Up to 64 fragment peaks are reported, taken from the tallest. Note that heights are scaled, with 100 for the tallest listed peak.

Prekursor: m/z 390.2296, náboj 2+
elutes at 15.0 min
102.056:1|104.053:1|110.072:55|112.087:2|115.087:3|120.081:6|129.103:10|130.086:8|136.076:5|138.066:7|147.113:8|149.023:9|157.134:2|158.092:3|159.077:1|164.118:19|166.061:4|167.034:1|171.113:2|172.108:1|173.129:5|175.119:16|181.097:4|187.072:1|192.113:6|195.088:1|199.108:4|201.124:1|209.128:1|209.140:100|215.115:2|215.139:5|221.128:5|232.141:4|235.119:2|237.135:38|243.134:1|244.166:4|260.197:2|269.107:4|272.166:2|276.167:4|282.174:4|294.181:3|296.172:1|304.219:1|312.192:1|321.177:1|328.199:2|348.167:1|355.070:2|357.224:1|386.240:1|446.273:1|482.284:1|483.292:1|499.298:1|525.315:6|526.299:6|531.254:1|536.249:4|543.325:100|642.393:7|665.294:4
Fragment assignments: y1 = 175.12; y2 = 232.14; y4 = 446.27; y5 = 543.33; y5^2 = 272.17; y6 = 642.39; b2 = 237.14; y1-17 = 158.09; y2-17 = 215.12; y3-17 = 328.20; y5-18 = 525.32; y5-17 = 526.30; a2 = 209.14; int LG = 171.11; int PT-18 = 181.10; int PT = 199.11; int TL = 215.14; int PTL-18 = 294.18; int PTL = 312.19; Imm-H = 110.07; Imm-R-17 = 112.09
Sequence: HVPTLGR - 98%
Modifications: none; Elemental formula: C34H58N12O9; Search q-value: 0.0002; Source protein: Laminin subunit alpha-5 (LAMA5, O15230); Protein positions: 1292-1298; Protein's organism: Homo sapiens; Cleavage: one end was not made by the enzyme; Order not fixed by the main ion series: T4-L5

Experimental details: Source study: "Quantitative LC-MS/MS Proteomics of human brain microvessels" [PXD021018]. Sample organism: Homo sapiens. Peptides were generated by digestion with trypsin. Spectra from Q Exactive HF, fragmentation method HCD.